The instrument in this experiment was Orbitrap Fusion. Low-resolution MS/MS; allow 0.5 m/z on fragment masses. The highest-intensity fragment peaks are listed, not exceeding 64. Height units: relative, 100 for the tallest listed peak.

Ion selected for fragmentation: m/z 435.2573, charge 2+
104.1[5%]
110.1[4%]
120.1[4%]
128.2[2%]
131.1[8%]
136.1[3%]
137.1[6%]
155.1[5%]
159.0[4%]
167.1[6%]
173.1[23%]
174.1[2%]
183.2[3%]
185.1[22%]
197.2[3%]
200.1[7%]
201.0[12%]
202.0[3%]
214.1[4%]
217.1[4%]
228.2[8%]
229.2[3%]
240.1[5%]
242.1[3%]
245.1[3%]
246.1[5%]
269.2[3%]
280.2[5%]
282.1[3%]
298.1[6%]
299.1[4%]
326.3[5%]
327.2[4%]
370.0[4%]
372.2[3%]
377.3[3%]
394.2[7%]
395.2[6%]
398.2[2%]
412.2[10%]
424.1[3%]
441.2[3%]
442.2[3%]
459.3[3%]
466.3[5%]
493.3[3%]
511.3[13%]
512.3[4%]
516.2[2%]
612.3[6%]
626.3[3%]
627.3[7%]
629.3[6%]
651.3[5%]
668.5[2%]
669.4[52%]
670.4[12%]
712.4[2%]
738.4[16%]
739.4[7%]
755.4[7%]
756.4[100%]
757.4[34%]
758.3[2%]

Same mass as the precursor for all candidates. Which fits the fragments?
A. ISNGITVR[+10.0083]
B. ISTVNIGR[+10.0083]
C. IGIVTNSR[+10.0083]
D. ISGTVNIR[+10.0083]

D; ISGTVNIR[+10.0083].

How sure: 0.99
Ion assignments: 185.1 -> y1, 298.1 -> y2, 412.2 -> y3, 511.3 -> y4, 612.3 -> y5, 669.4 -> y6, 756.4 -> y7, 201.0 -> b2, 167.1 -> y1-H2O, 280.2 -> y2-H2O, 394.2 -> y3-H2O, 651.3 -> y6-H2O, 738.4 -> y7-H2O, 183.2 -> b2-H2O, 240.1 -> b3-H2O, 173.1 -> a2, 512.3 -> y4 M+1, 670.4 -> y6 M+1, 757.4 -> y7 M+1